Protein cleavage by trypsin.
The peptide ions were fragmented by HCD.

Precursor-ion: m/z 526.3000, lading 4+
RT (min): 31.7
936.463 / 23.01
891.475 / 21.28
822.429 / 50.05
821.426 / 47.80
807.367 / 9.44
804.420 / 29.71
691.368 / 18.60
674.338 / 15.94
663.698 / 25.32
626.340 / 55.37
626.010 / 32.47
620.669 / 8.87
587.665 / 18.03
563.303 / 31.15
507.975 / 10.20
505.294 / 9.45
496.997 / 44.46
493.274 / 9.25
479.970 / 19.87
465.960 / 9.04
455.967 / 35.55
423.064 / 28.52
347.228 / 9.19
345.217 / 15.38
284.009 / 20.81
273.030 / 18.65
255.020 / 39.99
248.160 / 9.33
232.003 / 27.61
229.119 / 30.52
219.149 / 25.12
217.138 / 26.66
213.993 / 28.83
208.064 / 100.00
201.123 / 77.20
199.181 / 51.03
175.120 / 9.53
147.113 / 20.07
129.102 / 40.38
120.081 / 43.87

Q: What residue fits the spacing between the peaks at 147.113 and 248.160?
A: Gap of 101.047 observed, consistent with residue mass 101.048 for threonine (T).

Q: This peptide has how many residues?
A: Peptide length = 18 residues.

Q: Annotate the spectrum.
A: 147.113 is y(1), 248.160 is y(2), 347.228 is y(3), 563.303 is y(5), 691.368 is y(6), 891.475 is y(8), 587.665 is y(15)^3, 626.010 is y(16)^3, 663.698 is y(17)^3, 129.102 is y(1)-H2O, 674.338 is y(6)-NH3, 199.181 is a(2), 626.340 is y(16)^3 isotope

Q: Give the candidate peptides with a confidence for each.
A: LIDKKNEEKISLQSEVTK 0.99

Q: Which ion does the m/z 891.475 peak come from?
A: The ion y(8) gives the peak at m/z 891.475; it corresponds to the last 8 residues (SLQSEVTK), charge 1+.

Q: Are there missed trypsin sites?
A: n = 3; after K4, K5 and K9.